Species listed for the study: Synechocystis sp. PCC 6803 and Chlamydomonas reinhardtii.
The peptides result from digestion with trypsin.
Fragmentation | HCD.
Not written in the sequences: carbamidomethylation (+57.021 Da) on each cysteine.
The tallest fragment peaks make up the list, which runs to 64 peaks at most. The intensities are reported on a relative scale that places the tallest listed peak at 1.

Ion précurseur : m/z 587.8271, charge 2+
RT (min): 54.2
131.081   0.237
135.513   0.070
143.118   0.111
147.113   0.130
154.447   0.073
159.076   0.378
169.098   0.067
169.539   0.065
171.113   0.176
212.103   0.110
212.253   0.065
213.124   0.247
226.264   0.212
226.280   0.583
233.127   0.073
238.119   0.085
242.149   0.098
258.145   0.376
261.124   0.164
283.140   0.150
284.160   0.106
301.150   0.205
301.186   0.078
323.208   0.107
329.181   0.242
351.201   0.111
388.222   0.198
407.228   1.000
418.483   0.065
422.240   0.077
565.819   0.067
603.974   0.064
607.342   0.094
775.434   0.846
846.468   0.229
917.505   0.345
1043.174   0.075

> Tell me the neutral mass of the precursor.
1173.640 Da, from (m/z − 1.00728) × 2.

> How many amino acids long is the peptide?
Residues: 12.

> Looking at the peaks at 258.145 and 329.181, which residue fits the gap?
It works out to 71.036, which fits alanine (A) (residue mass 71.037).

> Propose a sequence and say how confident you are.
SAVAAPASIPYK
Confidence in the match: very strong

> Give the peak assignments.
131.081,a2
143.118,internal AV-CO
147.113,y1
159.076,b2
169.098,internal AP
171.113,internal AV
233.127,internal PY-CO
242.149,internal AVA
258.145,b3
261.124,internal PY
301.186,a4
329.181,b4
388.222,y7²⁺
407.228,y3
607.342,y5
775.434,y7
846.468,y8
917.505,y9

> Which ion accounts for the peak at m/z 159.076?
m/z 159.076 is due to b2, that is, the first 2 residues (SA), charge 1+.